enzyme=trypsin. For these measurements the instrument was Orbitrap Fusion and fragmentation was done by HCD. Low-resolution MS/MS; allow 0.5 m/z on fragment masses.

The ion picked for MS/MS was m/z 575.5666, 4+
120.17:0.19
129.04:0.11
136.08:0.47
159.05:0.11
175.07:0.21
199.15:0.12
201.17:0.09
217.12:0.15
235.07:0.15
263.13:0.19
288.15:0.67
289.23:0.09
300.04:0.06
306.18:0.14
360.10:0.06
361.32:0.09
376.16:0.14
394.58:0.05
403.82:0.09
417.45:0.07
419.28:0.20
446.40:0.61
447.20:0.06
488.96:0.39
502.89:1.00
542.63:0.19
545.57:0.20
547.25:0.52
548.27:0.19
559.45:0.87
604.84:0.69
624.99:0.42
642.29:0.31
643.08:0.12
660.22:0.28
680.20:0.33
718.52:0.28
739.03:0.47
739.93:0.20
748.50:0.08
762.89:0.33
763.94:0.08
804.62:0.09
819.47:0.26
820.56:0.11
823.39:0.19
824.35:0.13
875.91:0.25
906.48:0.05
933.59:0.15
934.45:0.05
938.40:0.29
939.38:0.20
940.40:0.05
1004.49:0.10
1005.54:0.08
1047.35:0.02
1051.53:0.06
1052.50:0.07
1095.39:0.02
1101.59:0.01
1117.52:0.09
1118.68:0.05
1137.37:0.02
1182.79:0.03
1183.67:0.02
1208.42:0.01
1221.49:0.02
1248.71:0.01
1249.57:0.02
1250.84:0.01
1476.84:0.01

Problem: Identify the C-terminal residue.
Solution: Arginine, symbol R.

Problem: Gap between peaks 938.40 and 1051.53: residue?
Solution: The interval measures 113.13 and matches leucine or isoleucine (L/I), residue mass 113.08.

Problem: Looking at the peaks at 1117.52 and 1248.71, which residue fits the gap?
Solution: For a gap of 131.19, the match is methionine (M), with residue mass 131.04.

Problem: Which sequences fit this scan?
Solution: IAREHGGIGLIMIDYLQLMR, probability 99%

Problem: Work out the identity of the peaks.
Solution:
| m/z | ion |
|---|---|
| 136.08 | Y immonium |
| 175.07 | y1 |
| 288.15 | y2-H2O |
| 306.18 | y2 |
| 361.32 | b7++ |
| 419.28 | y3 |
| 446.40 | b9++ |
| 502.89 | b10++ |
| 547.25 | y4 |
| 548.27 | y4 M+1 |
| 559.45 | b11++ |
| 624.99 | b12++ |
| 642.29 | y5-H2O |
| 660.22 | y5 |
| 739.03 | b14++ |
| 823.39 | y6 |
| 824.35 | y6 M+1 |
| 906.48 | y16-H2O++ |
| 938.40 | y7 |
| 939.38 | y7 M+1 |
| 1004.49 | b10 |
| 1051.53 | y8 |
| 1117.52 | b11 |
| 1118.68 | b11 M+1 |
| 1248.71 | b12 |
| 1476.84 | b14 |

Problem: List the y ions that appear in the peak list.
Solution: y1, y2, y3, y4, y5, y6, y7 and y8.